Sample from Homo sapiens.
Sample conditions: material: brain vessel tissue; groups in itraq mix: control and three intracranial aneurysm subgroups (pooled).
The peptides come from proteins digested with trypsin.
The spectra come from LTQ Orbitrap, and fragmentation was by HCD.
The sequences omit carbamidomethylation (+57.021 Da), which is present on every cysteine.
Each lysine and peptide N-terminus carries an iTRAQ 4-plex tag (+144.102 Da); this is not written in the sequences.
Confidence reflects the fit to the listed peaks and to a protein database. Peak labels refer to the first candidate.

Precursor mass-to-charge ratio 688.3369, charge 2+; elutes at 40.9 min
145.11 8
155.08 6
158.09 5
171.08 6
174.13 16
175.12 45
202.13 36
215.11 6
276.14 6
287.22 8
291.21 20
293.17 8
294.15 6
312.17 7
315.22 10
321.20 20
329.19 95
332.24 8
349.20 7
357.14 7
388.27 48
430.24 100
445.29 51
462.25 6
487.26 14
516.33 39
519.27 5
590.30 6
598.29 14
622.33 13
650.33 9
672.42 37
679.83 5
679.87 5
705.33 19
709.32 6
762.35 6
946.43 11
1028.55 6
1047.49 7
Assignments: 175.12 y1; 329.19 y3; 598.29 y6; 946.43 y9; 202.13 b1; 315.22 b2; 430.24 b3; 487.26 b4; 650.33 b5; 1047.49 b9; 158.09 y1-NH3; 312.17 y3-NH3; 709.32 y7-NH3; 174.13 a1; 287.22 a2; 622.33 a5; 679.83 precursor-NH3^2; 155.08 internal GP; 145.11 cleaved tag
Ranked matches:
- GLDGYQGPDGPR, 99%
PTMs: only the fixed ones
Calculated mass: 1374.6650 Da
Matched intensity: 56%
Cleavages seen: 8 of 11
Precursor neutral mass: 1374.659 Da
Residues the ladder does not order: G7-D9, G10-P11